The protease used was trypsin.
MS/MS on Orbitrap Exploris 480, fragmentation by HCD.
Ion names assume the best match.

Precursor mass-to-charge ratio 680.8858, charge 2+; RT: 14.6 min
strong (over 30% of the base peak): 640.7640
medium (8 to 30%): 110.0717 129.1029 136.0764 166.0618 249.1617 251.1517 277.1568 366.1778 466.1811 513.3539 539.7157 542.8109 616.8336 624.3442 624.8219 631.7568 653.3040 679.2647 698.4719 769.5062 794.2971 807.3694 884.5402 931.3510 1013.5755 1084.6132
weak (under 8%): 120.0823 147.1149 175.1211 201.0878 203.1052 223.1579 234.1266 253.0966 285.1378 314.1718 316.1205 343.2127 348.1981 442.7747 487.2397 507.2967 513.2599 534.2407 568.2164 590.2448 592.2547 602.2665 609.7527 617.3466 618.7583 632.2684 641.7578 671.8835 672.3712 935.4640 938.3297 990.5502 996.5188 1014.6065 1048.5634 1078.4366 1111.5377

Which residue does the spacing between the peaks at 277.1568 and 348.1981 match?
Taking the difference yields 71.0413, in agreement with alanine (A), residue mass 71.0371.

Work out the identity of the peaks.
1084.6132 = y10, 249.1617 = a2, 542.8109 = y10++, 513.3539 = y4, 884.5402 = y8, 698.4719 = y6, 277.1568 = b2, 624.3442 = y11++, 1013.5755 = y9, 136.0764 = immonium Y, 769.5062 = y7, 129.1029 = y1-H2O, 348.1981 = b3, 672.3712 = p-NH3++, 592.2547 = b5, 671.8835 = p-H2O++, 507.2967 = y9++, 442.7747 = y8++, 147.1149 = y1

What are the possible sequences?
{"LYAEDAGKPLRK": "99%"}

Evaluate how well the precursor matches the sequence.
Expected m/z 680.8828; deviation +4.4 ppm.

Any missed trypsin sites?
The missed-cleavage count is 1, with no cut after R11.

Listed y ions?
y1, y4, y6, y7, y8, y9, y10 and y11.

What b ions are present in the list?
b2, b3 and b5.